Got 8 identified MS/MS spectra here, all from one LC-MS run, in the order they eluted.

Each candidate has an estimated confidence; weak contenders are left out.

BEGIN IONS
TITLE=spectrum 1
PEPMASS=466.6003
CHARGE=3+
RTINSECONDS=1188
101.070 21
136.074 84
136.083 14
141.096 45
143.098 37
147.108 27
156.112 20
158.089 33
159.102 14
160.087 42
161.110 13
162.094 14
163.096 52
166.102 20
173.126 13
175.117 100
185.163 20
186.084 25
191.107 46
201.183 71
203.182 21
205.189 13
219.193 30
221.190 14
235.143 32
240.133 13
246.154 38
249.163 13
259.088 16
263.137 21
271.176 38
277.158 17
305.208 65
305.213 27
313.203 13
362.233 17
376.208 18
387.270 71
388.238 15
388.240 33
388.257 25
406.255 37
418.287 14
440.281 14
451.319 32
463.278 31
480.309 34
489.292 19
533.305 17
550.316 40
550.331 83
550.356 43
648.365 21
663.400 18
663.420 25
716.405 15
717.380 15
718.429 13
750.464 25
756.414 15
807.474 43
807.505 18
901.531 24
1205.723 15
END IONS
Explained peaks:
101.070: imm. Q
136.074: imm. Y
158.089: y1-NH3
175.117: y1
271.176: y2-NH3
305.213: intact tag
387.270: y3
406.255: b1
463.278: b2
533.305: y4-NH3
550.331: y4
648.365: b4
663.420: y5
717.380: b5-H2O
750.464: y6
807.474: y7
Candidate peptides:
1) [+304.2054]-TGQGSLYVIR (confidence 90%)
Precursor mass error: -13.6 ppm
Species: Thermococcus eurythermalis

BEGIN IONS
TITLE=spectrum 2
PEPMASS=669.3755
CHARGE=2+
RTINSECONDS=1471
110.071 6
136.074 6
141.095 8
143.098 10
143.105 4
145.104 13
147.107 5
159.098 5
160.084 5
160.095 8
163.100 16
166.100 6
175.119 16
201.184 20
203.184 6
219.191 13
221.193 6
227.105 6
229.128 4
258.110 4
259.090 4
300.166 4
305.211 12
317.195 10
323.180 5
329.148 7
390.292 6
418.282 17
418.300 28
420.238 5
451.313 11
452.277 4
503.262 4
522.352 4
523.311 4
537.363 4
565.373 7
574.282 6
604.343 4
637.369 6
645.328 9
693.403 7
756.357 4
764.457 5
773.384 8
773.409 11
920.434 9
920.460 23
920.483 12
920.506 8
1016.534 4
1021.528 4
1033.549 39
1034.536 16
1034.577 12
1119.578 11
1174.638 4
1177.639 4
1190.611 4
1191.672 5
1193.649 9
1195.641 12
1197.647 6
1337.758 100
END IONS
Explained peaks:
175.119: y1
229.128: y2-NH3
300.166: y3-NH3
305.211: intact tag
317.195: y3
418.300: b1
503.262: y5
537.363: a2
565.373: b2
645.328: y7
756.357: y8-NH3
764.457: b4
773.384: y8
920.460: y9
1337.758: precursor
Candidate peptides:
1) [+304.2054]-LFQAAGEAAR (confidence 99%)
Precursor mass error: -3.1 ppm
Species: Thermococcus eurythermalis

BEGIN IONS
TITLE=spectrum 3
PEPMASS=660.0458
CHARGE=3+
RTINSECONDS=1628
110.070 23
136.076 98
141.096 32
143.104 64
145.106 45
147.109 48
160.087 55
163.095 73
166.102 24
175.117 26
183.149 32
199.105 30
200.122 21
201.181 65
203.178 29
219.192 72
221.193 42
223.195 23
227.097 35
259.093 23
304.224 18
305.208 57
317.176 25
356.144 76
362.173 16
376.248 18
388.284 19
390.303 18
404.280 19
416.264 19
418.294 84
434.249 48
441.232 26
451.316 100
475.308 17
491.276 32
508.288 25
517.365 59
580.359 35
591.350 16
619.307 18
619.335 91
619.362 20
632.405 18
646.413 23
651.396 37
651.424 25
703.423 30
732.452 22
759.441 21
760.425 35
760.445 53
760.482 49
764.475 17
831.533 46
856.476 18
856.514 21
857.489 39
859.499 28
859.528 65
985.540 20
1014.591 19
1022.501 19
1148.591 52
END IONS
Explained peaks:
356.144: internal-PEE
390.303: a1
418.294: b1
451.316: y1
517.365: b2
580.359: y2
646.413: b3
651.396: y3
703.423: b4
732.452: a5
760.445: b5
764.475: y4
859.528: b6
Candidate peptides:
1) [+304.2054]-LVEGGVPEEIAEK[+304.2054] (confidence 99%)
Precursor mass error: -4.4 ppm
Species: Thermococcus eurythermalis

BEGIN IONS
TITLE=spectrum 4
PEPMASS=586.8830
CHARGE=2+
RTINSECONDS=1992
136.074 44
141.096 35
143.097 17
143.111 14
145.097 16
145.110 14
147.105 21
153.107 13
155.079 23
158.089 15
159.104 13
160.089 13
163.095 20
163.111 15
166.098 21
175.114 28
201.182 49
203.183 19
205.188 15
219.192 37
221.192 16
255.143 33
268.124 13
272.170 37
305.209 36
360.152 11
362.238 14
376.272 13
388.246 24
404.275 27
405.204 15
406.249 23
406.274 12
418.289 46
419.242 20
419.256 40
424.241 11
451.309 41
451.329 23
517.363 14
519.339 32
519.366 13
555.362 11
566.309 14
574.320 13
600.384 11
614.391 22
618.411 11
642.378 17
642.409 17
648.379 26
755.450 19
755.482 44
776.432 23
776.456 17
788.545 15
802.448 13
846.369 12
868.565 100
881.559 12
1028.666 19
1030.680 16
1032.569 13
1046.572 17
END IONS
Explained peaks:
255.143: y2-NH3
272.170: y2
418.289: b1
555.362: y5
618.411: b3
755.482: y7
Candidate peptides:
1) [+304.2054]-LISLGIPR (confidence 90%)
Precursor mass error: -6.9 ppm
Species: Thermococcus eurythermalis

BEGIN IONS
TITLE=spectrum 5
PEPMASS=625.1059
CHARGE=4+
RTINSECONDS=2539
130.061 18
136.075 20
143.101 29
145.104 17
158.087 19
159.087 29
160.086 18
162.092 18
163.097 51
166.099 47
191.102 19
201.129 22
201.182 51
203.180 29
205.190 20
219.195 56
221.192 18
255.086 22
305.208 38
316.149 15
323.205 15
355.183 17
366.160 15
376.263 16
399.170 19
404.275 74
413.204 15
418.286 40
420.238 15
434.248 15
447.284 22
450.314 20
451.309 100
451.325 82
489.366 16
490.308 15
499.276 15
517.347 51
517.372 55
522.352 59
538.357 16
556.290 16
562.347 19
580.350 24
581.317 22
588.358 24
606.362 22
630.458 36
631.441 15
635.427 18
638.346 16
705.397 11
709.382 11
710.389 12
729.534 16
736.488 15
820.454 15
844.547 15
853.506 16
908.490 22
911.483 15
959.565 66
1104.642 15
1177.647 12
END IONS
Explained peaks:
316.149: internal-DIS
404.275: b1
451.325: y1
489.366: a2
517.372: b2
522.352: y2
630.458: b3
736.488: y4
844.547: b5
959.565: b6
1104.642: y8-H2O
Candidate peptides:
1) [+304.2054]-VLIVDDISDTGESLTLAK[+304.2054] (confidence 90%)
Precursor mass error: -8.1 ppm
Species: Thermococcus eurythermalis

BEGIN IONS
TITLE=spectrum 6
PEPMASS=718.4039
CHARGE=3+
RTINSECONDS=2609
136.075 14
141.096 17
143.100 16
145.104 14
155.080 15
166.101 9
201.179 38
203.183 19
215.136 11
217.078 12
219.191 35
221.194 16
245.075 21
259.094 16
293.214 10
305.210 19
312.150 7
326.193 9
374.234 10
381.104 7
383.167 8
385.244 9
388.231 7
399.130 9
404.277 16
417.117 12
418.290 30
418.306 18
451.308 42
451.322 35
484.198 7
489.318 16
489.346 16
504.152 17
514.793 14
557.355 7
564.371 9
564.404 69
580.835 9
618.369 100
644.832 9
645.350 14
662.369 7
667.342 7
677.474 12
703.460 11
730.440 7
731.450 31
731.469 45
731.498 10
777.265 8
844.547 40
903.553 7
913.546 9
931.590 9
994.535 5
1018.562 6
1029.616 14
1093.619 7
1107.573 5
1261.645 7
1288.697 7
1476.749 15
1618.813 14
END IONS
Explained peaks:
418.290: b1
451.322: y1
489.346: b2
564.404: y2
618.369: b3
677.474: y3
731.469: b4
844.547: b5
903.553: y5-H2O
931.590: b6
1018.562: y6-H2O
1093.619: y7
1476.749: b11
Candidate peptides:
1) [+304.2054]-IAEILSEGDDEILK[+304.2054] (confidence 99%)
Precursor mass error: -8.8 ppm
Species: Thermococcus eurythermalis

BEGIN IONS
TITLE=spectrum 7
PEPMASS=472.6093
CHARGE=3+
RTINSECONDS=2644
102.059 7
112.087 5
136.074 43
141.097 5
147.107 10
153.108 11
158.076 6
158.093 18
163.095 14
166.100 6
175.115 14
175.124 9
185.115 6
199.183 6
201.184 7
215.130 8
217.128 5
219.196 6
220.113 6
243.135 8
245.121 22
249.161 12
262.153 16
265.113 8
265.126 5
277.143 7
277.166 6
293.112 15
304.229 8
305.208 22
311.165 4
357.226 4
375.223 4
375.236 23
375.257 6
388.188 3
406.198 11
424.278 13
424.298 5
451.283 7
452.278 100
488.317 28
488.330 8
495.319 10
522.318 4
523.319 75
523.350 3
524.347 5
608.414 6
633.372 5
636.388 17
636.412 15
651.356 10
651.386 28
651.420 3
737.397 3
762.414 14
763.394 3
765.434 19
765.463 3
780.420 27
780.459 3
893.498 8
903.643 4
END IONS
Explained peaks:
112.087: imm. R-NH3
136.074: imm. Y
158.093: y1-NH3
243.135: internal-LE
245.121: y2-NH3
262.153: y2
293.112: internal-EY
357.226: y3-H2O
375.236: y3
388.188: internal-LEY-H2O
406.198: internal-LEY
424.278: a1
452.278: b1
488.317: y4
495.319: a2
523.319: b2
608.414: a3
633.372: y5-H2O
636.412: b3
651.386: y5
762.414: y6-H2O
763.394: y6-NH3
765.434: b4
780.420: y6
893.498: y7
Candidate peptides:
1) [+304.2054]-FALEYLISR (confidence 99%)
Precursor mass error: -4.7 ppm
Species: Thermococcus eurythermalis

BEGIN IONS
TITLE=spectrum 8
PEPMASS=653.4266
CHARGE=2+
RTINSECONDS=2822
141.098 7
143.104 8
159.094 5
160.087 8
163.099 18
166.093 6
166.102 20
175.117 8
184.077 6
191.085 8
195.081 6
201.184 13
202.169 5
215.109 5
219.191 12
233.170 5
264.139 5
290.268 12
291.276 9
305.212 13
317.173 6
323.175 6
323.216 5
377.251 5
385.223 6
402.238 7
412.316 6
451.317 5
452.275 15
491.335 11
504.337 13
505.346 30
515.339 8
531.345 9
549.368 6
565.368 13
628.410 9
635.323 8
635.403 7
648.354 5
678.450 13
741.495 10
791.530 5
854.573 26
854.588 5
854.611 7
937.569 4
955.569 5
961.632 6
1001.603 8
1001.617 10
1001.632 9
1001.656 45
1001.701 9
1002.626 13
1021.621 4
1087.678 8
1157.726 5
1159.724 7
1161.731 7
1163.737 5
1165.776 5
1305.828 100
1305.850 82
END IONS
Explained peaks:
175.117: y1
305.212: intact tag
385.223: y4-NH3
402.238: y4
452.275: b1
515.339: y5
565.368: b2
628.410: y6
678.450: b3
741.495: y7
791.530: b4
854.588: y8
961.632: b6
1305.850: precursor
Candidate peptides:
1) [+304.2054]-FLLLIGLGR (confidence 90%)
Precursor mass error: -7.7 ppm
Species: Thermococcus eurythermalis

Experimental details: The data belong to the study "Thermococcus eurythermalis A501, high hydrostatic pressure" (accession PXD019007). Taxon: Thermococcus eurythermalis. Cells lysed in urea/thiourea/CHAPS, reduced, alkylated, acetone precipitated, trypsin digested, 8-plex iTRAQ labelled, pooled, SCX fractionated into 20 fractions; nano-LC C18 35 min gradient, TripleTOF 5600 IDA. Conditions of this sample: strain: A501; material: cells; medium: Thermococcales rich medium; genome: CP008887-CP008888. The proteins underwent trypsin digestion. Instrument = TripleTOF 5600.